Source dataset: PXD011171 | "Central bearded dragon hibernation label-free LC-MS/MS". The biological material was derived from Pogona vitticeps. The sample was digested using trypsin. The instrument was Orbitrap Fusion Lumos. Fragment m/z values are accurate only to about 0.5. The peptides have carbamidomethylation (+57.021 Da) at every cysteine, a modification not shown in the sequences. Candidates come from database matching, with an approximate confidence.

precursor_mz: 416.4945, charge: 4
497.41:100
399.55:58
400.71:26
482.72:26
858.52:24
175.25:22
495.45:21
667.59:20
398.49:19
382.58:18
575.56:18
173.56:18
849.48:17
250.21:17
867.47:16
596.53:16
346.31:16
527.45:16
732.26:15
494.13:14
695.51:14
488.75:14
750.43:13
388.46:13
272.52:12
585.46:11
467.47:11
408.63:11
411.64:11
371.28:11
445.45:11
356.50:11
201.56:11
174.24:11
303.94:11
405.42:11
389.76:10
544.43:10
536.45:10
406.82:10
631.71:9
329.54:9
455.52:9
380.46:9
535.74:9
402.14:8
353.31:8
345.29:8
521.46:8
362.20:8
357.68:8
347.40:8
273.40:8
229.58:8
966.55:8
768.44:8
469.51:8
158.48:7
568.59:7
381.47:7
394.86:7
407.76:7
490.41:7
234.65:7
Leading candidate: TVEALYKYVVPKPR (near certain, 99%)
Modified residues: none; Elemental formula: C79H127N19O20; Calculated mass: 1661.9505 Da; Intensity explained: 25%; Bond coverage: 8 of 13; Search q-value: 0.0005; Protein match: Solute carrier family 25 member 3 (SLC25A3, A0A6J0UIA8); Protein positions: 240-253; Observed mass: 1661.949 Da; Order not fixed by the main ion series: T1-V2, A4-Y6, P11-P13
Fragment annotation:
175.25  y1
494.13  y8^2+
497.41  y4
596.53  y5
667.59  y11^2+
695.51  y6
732.26  y12^2+
858.52  y7